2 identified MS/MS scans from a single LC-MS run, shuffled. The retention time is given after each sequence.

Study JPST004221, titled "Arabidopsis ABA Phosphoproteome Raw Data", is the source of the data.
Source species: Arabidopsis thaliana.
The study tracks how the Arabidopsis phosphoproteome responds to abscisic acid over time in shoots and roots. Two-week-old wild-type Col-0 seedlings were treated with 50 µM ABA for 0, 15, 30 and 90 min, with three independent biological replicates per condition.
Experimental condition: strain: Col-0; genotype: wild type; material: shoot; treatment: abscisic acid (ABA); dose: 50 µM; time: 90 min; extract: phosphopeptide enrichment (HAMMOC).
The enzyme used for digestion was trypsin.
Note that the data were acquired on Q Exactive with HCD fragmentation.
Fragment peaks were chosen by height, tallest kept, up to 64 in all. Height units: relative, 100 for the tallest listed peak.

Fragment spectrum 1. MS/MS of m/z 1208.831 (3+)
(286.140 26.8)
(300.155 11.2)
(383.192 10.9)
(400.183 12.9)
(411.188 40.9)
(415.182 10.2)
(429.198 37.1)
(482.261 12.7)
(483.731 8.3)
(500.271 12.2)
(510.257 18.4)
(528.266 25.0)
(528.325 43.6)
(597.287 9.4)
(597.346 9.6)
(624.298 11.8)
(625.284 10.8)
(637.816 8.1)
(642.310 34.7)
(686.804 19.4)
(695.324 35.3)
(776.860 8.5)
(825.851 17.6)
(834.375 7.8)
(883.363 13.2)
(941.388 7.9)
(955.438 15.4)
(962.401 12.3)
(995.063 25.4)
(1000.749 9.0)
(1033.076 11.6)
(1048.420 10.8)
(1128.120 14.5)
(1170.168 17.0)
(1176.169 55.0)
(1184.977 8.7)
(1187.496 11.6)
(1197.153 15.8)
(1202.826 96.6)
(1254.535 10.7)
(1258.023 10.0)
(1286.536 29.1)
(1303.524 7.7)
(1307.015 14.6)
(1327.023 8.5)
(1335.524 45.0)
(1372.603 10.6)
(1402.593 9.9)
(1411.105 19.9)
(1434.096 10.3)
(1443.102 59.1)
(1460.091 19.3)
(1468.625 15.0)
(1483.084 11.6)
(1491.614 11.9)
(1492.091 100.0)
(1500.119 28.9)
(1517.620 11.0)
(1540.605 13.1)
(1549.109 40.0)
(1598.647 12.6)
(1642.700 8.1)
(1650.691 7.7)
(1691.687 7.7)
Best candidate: EIGEVNPSEGPM(+15.99)GSESQDDYDNYERDS(+79.97)PQRK
Estimated confidence: 99%
Matched peaks: 1492.09 is y25²⁺ | 1202.83 is p-H2O³⁺ | 1443.10 is y25-H3PO4²⁺ | 1176.17 is p-H3PO4³⁺ | 1335.52 is y22²⁺ | 528.33 is y4 | 411.19 is b4-H2O | 429.20 is b4 | 695.32 is y5 | 642.31 is b6 | 1286.54 is y22-H3PO4²⁺ | 286.14 is GEV internal | 528.27 is b5 | 686.80 is y10²⁺ | 1460.09 is y25-CH4SO²⁺ | 510.26 is b5-H2O | 825.85 is y12²⁺ | 955.44 is b9 | 1307.02 is y21²⁺ | 1128.12 is y29³⁺ | 883.36 is y13²⁺ | 1540.61 is y26-NH3²⁺ | 400.18 is GEVN internal | 1598.65 is y27²⁺ | 500.27 is a5 | 624.30 is b6-H2O | 1187.50 is p-CH4SO³⁺ | 1483.08 is y25-H2O²⁺ | 300.16 is b3 | 1048.42 is y16²⁺ | 625.28 is b6-NH3 | 1372.60 is y10 | 1258.02 is y21-H3PO4²⁺ | 597.35 is y5-H3PO4 | 1184.98 is y19²⁺ | 1327.02 is y22-NH3²⁺ | 776.86 is y12-H3PO4²⁺ | 483.73 is y7²⁺ | 1642.70 is y29-H3PO4²⁺ | 637.82 is y10-H3PO4²⁺ | 834.38 is y13-H3PO4²⁺ | 1303.52 is y22-CH4SO²⁺ | 1650.69 is y12 | 1691.69 is y29²⁺
tR = 53.3 min

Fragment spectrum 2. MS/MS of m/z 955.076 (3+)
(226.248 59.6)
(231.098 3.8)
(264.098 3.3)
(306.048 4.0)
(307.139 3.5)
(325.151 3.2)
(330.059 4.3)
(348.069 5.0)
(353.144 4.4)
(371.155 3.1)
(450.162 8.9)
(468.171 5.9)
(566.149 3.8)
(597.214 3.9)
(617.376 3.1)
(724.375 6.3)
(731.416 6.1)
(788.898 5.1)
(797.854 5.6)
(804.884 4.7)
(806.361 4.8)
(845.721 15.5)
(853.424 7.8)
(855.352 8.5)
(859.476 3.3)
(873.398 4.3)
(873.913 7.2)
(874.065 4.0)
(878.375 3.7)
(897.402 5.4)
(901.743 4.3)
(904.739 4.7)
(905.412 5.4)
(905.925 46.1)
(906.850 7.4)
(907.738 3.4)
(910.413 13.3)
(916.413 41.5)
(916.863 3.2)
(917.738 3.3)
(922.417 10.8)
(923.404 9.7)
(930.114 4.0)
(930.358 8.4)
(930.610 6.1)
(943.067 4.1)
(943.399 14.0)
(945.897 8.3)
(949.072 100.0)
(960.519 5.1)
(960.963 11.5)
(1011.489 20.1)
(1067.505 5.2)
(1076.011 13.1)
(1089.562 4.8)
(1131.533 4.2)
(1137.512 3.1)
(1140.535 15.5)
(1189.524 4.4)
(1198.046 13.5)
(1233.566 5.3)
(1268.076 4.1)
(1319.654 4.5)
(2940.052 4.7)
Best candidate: ETS(+79.97)ADEETSQEEKTEETQNSNLKR
Estimated confidence: 98%
Matched peaks: 949.07 is p-H2O³⁺ | 1011.49 is y17²⁺ | 1140.54 is y19²⁺ | 1198.05 is y20²⁺ | 1076.01 is y18²⁺ | 960.96 is y16²⁺ | 922.42 is p-H3PO4³⁺ | 853.42 is y14²⁺ | 724.38 is y12²⁺ | 731.42 is y6 | 1233.57 is y21²⁺ | 1067.51 is y18-NH3²⁺ | 960.52 is y8 | 788.90 is y13²⁺ | 1089.56 is y9 | 1319.65 is y11 | 1189.52 is y20-NH3²⁺ | 1131.53 is y19-H2O²⁺ | 1268.08 is y22-H3PO4²⁺ | 566.15 is b5-H2O | 231.10 is b2 | 878.38 is y22³⁺ | 859.48 is y7 | 617.38 is y5 | 371.16 is b4-H3PO4
tR = 30.0 min